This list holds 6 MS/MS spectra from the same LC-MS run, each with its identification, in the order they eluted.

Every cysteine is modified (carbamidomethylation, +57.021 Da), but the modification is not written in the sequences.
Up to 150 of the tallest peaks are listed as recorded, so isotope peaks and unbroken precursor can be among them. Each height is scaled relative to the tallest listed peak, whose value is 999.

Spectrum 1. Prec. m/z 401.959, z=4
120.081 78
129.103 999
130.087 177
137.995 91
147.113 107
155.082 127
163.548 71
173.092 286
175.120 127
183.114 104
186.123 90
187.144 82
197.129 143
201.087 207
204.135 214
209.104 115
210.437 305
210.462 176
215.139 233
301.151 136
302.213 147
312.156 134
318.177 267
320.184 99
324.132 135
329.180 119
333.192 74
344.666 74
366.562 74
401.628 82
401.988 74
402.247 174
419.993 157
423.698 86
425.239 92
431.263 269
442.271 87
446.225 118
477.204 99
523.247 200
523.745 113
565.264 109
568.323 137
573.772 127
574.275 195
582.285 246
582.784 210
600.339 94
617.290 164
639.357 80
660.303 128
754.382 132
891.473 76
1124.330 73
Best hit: KAEITGNHDAHLNGK
ID confidence: 99%
Could also be: none found
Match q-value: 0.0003
Fragment ions: 129.103 [y1-18]; 431.263 [y4]; 318.177 [y3]; 582.285 [y11^2+]; 204.135 [y2]; 582.784 [y11^2+ isotope]; 523.247 [y10-17^2+]; 130.087 [y1-17]; 568.323 [y5]; 301.151 [y3-17]; 324.132 [internal HDA]; 312.156 [b3-17]; 754.382 [y7]; 573.772 [y11-17^2+]; 329.180 [b3]; 446.225 [y8^2+]; 523.745 [y10-17^2+ isotope]; 147.113 [y1]; 183.114 [b2-17]; 320.184 [y6^2+]; 600.339 [b6]; 425.239 [b4-17]; 186.123 [y2-18]; 442.271 [b4]; 639.357 [y6]

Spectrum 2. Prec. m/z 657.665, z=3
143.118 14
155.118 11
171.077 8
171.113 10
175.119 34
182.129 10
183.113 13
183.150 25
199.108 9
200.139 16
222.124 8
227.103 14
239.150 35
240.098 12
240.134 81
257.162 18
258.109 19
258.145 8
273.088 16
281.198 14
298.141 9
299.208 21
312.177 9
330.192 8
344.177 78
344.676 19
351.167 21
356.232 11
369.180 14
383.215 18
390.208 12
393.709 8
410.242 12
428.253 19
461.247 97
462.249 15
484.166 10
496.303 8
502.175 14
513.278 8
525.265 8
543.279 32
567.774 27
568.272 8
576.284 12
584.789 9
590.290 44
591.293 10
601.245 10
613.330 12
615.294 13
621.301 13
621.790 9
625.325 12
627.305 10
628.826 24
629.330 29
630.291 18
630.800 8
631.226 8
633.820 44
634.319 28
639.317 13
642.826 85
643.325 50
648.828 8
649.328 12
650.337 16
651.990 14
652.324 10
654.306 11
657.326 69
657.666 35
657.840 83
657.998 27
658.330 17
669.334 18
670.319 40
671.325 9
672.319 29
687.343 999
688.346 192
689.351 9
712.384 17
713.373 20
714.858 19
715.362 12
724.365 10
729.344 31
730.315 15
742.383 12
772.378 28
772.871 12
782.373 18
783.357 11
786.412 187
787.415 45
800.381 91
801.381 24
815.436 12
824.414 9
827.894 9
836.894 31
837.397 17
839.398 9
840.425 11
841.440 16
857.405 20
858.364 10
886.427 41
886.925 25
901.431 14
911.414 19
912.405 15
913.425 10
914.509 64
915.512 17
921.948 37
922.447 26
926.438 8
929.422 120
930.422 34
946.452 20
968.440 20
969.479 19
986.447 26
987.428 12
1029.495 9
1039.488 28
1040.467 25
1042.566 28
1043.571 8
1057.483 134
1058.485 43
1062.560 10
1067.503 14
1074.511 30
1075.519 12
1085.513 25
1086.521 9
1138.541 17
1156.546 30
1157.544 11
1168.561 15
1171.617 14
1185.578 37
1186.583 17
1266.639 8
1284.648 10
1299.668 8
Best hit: KAVEDEGAEQKVPEATNR
ID confidence: 99%
Could also be: none found
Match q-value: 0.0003
Protein match: Antithrombin-III (SERPINC1, A0A452RZB4)
Fragment ions: 687.343 [y6]; 688.346 [y6 isotope]; 786.412 [y7]; 1057.483 [b10]; 929.422 [b9]; 461.247 [y4]; 800.381 [b8]; 642.826 [b12^2+]; 344.177 [y6^2+]; 914.509 [y8]; 643.325 [b12^2+ isotope]; 787.415 [y7 isotope]; 633.820 [b12-18^2+]; 590.290 [y5]; 1058.485 [b10 isotope]; 886.427 [y16^2+]; 670.319 [y6-17]; 921.948 [y17^2+]; 1185.578 [b11]; 657.666 [precursor^3+]; 175.119 [y1]; 930.422 [b9 isotope]; 543.279 [b5]; 729.344 [b7]; 836.894 [y15^2+]; 672.319 [b6]; 772.378 [y14^2+]; 634.319 [b12-18^2+ isotope]; 1042.566 [y9]; 657.998 [precursor^3+ isotope]; 922.447 [y17^2+ isotope]; 886.925 [y16^2+ isotope]; 801.381 [b8 isotope]; 299.208 [b3]; 714.858 [y13^2+]; 428.253 [b4]; 344.676 [y6^2+ isotope]; 911.414 [b9-18]; 258.109 [internal EQ]; 257.162 [internal QK]; 782.373 [b8-18]; 669.334 [y6-18]; 915.512 [y8 isotope]; 658.330 [precursor^3+ 2nd isotope]; 1186.583 [b11 isotope]; 837.397 [y15^2+ isotope]; 650.337 [y12^2+]; 200.139 [b2]; 1168.561 [b11-17]; 912.405 [b9-17]; 462.249 [y4 isotope]; 1171.617 [y10]; 651.990 [precursor-17^3+]; 281.198 [b3-18]; 227.103 [internal PE]; 901.431 [a9]; 143.118 [internal AV-28]; 183.113 [b2-17]; 240.098 [internal EQ-18]; 715.362 [y13^2+ isotope]; 390.208 [y3]; 410.242 [b4-18]; 356.232 [internal QKV]; 654.306 [b6-18]; 783.357 [b8-17]; 182.129 [b2-18]; 652.324 [precursor-17^3+ isotope]; 913.425 [y17-17^2+]; 171.113 [internal AV]; 1284.648 [b12]; 591.293 [y5 isotope]; 298.141 [internal PEA]; 827.894 [y15-18^2+]; 199.108 [internal PE-28]; 671.325 [y6-17 isotope]; 689.351 [y6 2nd isotope]; 1266.639 [b12-18]; 525.265 [b5-18]; 1299.668 [y12]; 513.278 [y9-17^2+]; 222.124 [y4-18^2+]; 1043.571 [y9 isotope]; 393.709 [y7^2+]

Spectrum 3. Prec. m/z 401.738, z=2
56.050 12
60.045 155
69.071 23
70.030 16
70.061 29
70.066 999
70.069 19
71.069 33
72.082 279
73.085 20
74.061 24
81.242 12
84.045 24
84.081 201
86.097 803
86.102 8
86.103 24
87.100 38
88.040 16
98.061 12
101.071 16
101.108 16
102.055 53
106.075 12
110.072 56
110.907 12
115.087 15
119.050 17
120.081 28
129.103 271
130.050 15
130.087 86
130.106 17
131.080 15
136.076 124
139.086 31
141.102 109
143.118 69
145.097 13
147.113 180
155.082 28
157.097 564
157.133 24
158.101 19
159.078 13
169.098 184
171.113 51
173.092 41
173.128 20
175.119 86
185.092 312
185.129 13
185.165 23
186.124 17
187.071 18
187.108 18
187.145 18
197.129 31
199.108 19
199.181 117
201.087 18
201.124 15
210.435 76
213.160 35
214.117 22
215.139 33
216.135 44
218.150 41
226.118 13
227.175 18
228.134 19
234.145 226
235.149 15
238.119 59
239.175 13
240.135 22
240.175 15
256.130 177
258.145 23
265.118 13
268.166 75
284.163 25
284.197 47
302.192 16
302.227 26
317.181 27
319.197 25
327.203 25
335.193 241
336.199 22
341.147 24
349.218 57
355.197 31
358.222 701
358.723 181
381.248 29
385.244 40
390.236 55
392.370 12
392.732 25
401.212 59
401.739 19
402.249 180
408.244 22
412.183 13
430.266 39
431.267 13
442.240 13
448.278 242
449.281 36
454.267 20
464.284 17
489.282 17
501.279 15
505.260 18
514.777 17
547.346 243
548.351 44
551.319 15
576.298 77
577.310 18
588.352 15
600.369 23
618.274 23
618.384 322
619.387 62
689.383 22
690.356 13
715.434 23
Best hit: SPAVLTSK
ID confidence: 99%
Could also be: none found
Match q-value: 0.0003
Fragment ions: 70.066 [imm P]; 86.097 [imm L/I]; 358.222 [y7^2+]; 157.097 [a2]; 618.384 [y6]; 185.092 [b2]; 72.082 [imm V]; 129.103 [y1-18]; 547.346 [y5]; 448.278 [y4]; 335.193 [y3]; 234.145 [y2]; 84.081 [imm K-17]; 169.098 [internal PA]; 358.723 [y7^2+ isotope]; 147.113 [y1]; 256.130 [b3]; 60.045 [a1]; 141.102 [internal PA-28]; 130.087 [y1-17]; 268.166 [internal PAV]; 143.118 [internal AV-28]; 619.387 [y6 isotope]; 238.119 [b3-18]; 349.218 [y7-18^2+]; 171.113 [internal AV]; 284.197 [internal AVL]; 548.351 [y5 isotope]; 216.135 [y2-18]; 385.244 [internal AVLT]; 430.266 [y4-18]; 87.100 [imm L/I isotope]; 449.281 [y4 isotope]; 213.160 [internal VL]; 71.069 [imm P isotope]; 215.139 [internal LT]; 355.197 [b4]; 197.129 [internal LT-18]; 381.248 [internal PAVL]; 317.181 [y3-18]; 327.203 [a4]; 392.732 [precursor-18^2+]; 74.061 [imm T]; 715.434 [y7]; 185.165 [internal VL-28]; 600.369 [y6-18]; 336.199 [y3 isotope]; 73.085 [imm V isotope]; 228.134 [a3]; 401.739 [precursor^2+]; 158.101 [a2 isotope]; 187.145 [internal LT-28]; 130.106 [y1-18 isotope]; 101.108 [imm K]; 235.149 [y2 isotope]; 551.319 [b6-18]; 431.267 [y4-18 isotope]

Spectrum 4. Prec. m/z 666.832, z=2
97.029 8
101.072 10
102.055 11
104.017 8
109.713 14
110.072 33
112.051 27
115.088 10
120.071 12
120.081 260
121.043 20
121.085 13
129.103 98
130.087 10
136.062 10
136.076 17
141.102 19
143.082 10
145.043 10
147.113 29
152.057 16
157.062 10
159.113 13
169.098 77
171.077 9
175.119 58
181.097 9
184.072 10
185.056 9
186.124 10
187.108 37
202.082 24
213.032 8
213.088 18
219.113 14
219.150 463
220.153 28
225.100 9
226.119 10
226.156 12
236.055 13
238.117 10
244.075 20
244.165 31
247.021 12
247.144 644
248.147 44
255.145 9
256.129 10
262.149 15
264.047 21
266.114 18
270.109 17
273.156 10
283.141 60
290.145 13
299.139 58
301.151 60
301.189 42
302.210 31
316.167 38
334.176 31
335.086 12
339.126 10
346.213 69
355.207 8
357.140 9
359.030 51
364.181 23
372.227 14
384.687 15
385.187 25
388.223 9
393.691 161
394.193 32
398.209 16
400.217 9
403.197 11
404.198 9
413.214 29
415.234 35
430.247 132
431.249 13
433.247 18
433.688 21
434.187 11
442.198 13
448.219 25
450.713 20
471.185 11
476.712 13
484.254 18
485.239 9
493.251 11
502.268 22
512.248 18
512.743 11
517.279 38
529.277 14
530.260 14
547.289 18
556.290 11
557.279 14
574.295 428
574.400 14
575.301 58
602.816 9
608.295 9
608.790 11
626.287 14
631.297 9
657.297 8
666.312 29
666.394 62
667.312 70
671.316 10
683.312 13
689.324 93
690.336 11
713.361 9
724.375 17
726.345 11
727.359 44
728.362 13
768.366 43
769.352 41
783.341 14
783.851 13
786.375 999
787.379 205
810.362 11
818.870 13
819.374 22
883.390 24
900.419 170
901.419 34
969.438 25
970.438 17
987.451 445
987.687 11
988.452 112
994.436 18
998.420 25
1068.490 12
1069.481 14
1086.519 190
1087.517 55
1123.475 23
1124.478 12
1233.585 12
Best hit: VFVSNPDGSPASR
ID confidence: 99%
Could also be: none found
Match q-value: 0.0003
Fragment ions: 786.375 [y8]; 247.144 [b2]; 219.150 [a2]; 987.451 [y10]; 574.295 [y6]; 120.081 [imm F]; 787.379 [y8 isotope]; 1086.519 [y11]; 900.419 [y9]; 393.691 [y8^2+]; 988.452 [y10 isotope]; 689.324 [y7]; 169.098 [internal PA]; 346.213 [b3]; 283.141 [internal VSN-18]; 301.151 [internal VSN]; 175.119 [y1]; 575.301 [y6 isotope]; 1087.517 [y11 isotope]; 248.147 [b2 isotope]; 768.366 [y8-18]; 769.352 [y8-17]; 517.279 [y5]; 316.167 [internal FVS-18]; 187.108 [internal VS]; 415.234 [b4-18]; 901.419 [y9 isotope]; 394.193 [y8^2+ isotope]; 334.176 [internal FVS]; 413.214 [y4-17]; 220.153 [a2 isotope]; 448.219 [internal FVSN]; 969.438 [y10-18]; 883.390 [y9-17]; 202.082 [internal SN]; 450.713 [y9^2+]; 141.102 [internal PA-28]; 213.088 [internal PD]; 547.289 [b5]; 433.247 [b4]; 970.438 [y10-18 isotope]; 270.109 [internal PDG]; 262.149 [y2]; 384.687 [y8-18^2+]; 529.277 [b5-18]; 530.260 [b5-17]; 121.085 [imm F isotope]; 442.198 [y9-17^2+]; 159.113 [internal VS-28]; 1233.585 [y12]; 556.290 [y6-18]; 608.790 [y12-17^2+]; 256.129 [internal SPA]; 671.316 [y7-18]; 184.072 [internal SN-18]; 238.117 [internal SPA-18]; 608.295 [y12-18^2+]; 357.140 [internal PDGS]

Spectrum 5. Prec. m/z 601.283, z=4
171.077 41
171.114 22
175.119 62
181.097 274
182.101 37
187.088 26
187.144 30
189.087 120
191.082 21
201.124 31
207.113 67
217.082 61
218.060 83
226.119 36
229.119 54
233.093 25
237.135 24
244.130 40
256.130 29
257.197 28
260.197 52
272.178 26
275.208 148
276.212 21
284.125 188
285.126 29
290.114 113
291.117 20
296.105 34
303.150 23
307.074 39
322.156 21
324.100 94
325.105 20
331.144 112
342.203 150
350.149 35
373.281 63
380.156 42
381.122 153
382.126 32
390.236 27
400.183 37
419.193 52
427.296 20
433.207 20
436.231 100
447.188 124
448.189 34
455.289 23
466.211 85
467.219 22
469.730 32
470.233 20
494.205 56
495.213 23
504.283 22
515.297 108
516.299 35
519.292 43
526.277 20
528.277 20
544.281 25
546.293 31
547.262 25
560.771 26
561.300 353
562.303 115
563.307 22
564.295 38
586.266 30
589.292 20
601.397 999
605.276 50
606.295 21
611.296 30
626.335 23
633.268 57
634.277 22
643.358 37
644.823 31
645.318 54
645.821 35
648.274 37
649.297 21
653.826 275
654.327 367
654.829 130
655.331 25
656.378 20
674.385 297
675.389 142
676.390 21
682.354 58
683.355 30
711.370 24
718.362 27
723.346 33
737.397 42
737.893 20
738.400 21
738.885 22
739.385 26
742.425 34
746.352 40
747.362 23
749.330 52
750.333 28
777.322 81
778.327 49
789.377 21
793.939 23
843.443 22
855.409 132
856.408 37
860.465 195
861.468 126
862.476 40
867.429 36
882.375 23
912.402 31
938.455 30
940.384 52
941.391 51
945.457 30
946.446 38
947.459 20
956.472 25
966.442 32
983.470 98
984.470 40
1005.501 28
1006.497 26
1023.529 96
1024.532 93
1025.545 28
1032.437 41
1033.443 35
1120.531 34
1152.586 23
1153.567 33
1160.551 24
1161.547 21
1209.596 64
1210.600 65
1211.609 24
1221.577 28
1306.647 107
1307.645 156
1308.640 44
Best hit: SEEADHAAAWLTHQGSFQGGFR
ID confidence: 90%
Could also be: none found
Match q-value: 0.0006
Fragment ions: 855.409 [y8]; 189.087 [a2]; 436.231 [y4]; 983.470 [y9]; 175.119 [y1]; 217.082 [b2]; 1032.437 [b20-17^2+]; 984.470 [y9 isotope]; 564.295 [y5]; 856.408 [y8 isotope]; 867.429 [y16^2+]; 1120.531 [y10]; 966.442 [y9-17]; 611.296 [y11^2+]; 1221.577 [y11]; 560.771 [y10^2+]; 547.262 [y5-17]

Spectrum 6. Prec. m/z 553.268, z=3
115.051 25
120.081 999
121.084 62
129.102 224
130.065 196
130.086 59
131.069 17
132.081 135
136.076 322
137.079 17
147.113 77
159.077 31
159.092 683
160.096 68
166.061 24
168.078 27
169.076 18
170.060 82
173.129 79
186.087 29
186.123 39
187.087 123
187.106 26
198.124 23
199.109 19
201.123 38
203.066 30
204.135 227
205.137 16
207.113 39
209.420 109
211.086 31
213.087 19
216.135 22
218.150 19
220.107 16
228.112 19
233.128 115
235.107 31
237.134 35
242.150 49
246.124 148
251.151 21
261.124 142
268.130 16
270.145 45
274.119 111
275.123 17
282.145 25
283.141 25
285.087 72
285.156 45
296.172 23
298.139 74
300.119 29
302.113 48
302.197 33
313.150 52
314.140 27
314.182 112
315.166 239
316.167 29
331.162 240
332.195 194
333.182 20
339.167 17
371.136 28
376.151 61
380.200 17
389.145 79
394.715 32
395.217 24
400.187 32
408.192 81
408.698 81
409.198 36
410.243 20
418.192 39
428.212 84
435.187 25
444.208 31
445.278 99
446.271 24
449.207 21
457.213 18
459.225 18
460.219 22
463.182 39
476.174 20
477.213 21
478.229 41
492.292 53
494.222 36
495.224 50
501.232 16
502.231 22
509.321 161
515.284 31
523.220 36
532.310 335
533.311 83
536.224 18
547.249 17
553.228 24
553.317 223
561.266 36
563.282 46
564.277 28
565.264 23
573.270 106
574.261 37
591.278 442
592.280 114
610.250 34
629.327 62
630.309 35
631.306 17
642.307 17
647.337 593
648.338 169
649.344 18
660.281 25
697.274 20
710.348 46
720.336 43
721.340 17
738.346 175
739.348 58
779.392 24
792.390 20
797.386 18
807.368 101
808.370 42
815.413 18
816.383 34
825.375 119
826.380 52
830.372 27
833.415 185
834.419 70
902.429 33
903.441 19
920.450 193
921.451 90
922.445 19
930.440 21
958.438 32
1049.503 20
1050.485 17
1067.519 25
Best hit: KSDPYFSWDSLQGK
ID confidence: 99%
Could also be: none found
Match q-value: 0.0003
Fragment ions: 120.081 [imm F]; 159.092 [imm W]; 647.337 [y6]; 591.278 [b5]; 532.310 [y5]; 136.076 [imm Y]; 331.162 [b3]; 315.166 [y3-17]; 204.135 [y2]; 129.102 [y1-18]; 332.195 [y3]; 920.450 [y8]; 833.415 [y7]; 738.346 [b6]; 648.338 [y6 isotope]; 246.124 [internal SW-28]; 261.124 [internal PY]; 825.375 [b7]; 233.128 [internal PY-28]; 592.280 [b5 isotope]; 314.182 [y3-18]; 274.119 [internal SW]; 573.270 [b5-18]; 807.368 [b7-18]; 445.278 [y4]; 921.451 [y8 isotope]; 428.212 [b4]; 533.311 [y5 isotope]; 408.698 [y7-17^2+]; 408.192 [internal PYF]; 389.145 [internal SWD]; 173.129 [internal SL-28]; 147.113 [y1]; 834.419 [y7 isotope]; 160.096 [imm W isotope]; 121.084 [imm F isotope]; 629.327 [y6-18]; 376.151 [internal DPY]; 130.086 [y1-17]; 739.348 [b6 isotope]; 313.150 [b3-18]; 826.380 [b7 isotope]; 495.224 [internal PYFS]; 242.150 [internal LQ]; 302.113 [internal WD]; 563.282 [a5]; 710.348 [a6]; 720.336 [b6-18]; 808.370 [b7-18 isotope]; 463.182 [internal SDPY]; 186.123 [y2-18]; 207.113 [internal FS-28]; 201.123 [internal SL]; 409.198 [y7-17^2+ isotope]; 523.220 [internal DPYF]; 630.309 [y6-17]; 816.383 [y7-17]; 515.284 [y5-17]; 444.208 [internal DSLQ]; 235.107 [internal FS]; 203.066 [internal SD]; 300.119 [internal SDP]; 186.087 [internal QG]; 316.167 [y3-17 isotope]; 371.136 [internal SWD-18]; 187.106 [y2-17]; 1067.519 [y9]; 198.124 [b2-18]; 502.231 [internal WDSL]; 216.135 [b2]; 1049.503 [y9-18]; 199.109 [b2-17]; 213.087 [internal DP]; 815.413 [y7-18]; 797.386 [a7]; 649.344 [y6 2nd isotope]; 721.340 [b6-18 isotope]; 1050.485 [y9-17]; 275.123 [internal SW isotope]; 137.079 [imm Y isotope]; 205.137 [y2 isotope]

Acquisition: Sample species: Ursus arctos arctos. Plasma proteomics of wild subadult Scandinavian brown bears sampled during hibernation (winter) and in the active state (summer). Paired winter and summer samples from the same bears allow identification of proteins linked to hibernation physiology. EDTA plasma denatured with deoxycholate, reduced, alkylated, 50K MWCO filtration, permeate trypsin digested, StageTip desalted; nanoLC (C18, 60 min gradient) Q Exactive HF, data-dependent top-20 HCD, positive mode. Conditions of this sample: material: blood plasma (EDTA); extract: 50K MWCO filter permeate. The protease here was trypsin. MS2 spectra: HCD, acquired on Q Exactive HF.